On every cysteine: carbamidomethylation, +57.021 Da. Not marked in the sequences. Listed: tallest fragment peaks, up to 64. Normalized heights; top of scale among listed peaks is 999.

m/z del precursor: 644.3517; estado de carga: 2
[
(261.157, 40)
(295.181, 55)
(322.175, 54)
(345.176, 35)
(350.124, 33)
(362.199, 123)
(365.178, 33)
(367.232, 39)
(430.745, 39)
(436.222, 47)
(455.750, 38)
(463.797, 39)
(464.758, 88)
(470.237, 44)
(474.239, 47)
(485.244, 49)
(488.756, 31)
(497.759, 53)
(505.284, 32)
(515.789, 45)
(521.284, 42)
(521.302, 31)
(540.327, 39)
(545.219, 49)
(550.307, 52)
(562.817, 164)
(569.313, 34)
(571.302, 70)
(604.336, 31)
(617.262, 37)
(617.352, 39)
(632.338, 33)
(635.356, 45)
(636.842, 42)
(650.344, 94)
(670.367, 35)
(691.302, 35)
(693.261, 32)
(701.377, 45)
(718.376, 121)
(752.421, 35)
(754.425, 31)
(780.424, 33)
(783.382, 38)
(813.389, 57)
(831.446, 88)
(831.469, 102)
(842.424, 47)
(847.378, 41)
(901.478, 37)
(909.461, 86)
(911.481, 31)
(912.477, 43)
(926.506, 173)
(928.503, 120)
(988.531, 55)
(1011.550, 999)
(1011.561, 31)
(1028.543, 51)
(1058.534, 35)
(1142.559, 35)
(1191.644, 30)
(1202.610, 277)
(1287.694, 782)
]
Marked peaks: 261.157 y(2); 362.199 y(3); 604.336 y(5); 718.376 y(6); 831.446 y(7); 928.503 y(8); 464.758 y(8)²⁺; 1011.550 y(9); 562.817 y(10)²⁺; 926.506 b(8); 345.176 y(3)-NH3; 911.481 y(8)-NH3; 455.750 y(8)-H2O²⁺; 497.759 y(9)-NH3²⁺; 780.424 b(7)-NH3; 909.461 b(8)-NH3; 635.356 p-H2O²⁺; 1287.694 p
Proposed peptide: YLT[-18.0106]PLNIETNK (fairly high)
Mods: dehydration on T3 | Formula: C59H94N14O18 | Precursor mass error: +1.4 ppm | Explained intensity: 58% | Bonds covered: 8 of 10 | From protein: Small ribosomal subunit protein bS18 (rpsR, A5FE76) | Protein positions: 18-28 | Precursor neutral mass: 1286.689 Da | Order not shown by the fragments: I7-E8, N10-K11

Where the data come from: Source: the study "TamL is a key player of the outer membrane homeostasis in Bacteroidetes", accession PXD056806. Material from Flavobacterium johnsoniae was analysed. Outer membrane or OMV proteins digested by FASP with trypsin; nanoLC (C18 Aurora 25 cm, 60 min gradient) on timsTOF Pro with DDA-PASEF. Sample conditions: medium: CYE medium. Cleaved with trypsin. MS instrument: timsTOF Pro.